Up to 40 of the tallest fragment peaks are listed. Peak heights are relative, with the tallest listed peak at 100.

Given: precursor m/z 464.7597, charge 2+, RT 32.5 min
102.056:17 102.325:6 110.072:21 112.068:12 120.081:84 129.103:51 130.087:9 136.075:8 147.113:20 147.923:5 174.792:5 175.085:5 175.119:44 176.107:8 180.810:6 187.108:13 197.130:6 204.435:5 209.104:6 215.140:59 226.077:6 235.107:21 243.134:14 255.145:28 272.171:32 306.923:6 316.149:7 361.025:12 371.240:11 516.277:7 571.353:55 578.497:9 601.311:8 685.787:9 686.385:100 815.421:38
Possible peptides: {"LEDSIVPR": "confident"}
Modifications: none | Chemical formula: C40H69N11O14 | Error: +2.5 ppm | Share of listed intensity explained: 55% | Bond coverage: 6 of 7 | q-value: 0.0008 | Source protein: Uncharacterized protein (TPE_0320, S6A2M9) | Residues: 1034-1041 | Residues the ladder does not order: S4-I5
Ions assigned:
175.12 → y1
272.17 → y2
371.24 → y3
571.35 → y5
686.39 → y6
815.42 → y7
243.13 → b2
255.15 → y2-NH3
215.14 → a2
197.13 → int. VP
316.15 → int. DSI
102.06 → immonium E

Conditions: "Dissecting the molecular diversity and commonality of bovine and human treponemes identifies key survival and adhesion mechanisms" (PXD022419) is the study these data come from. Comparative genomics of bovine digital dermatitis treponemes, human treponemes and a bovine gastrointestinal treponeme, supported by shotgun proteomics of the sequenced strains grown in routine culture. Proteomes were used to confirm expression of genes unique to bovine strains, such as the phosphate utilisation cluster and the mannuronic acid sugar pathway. The sample: organism: Treponema pedis; material: cell pellet. Protein digestion was performed with trypsin. Recorded on Q Exactive.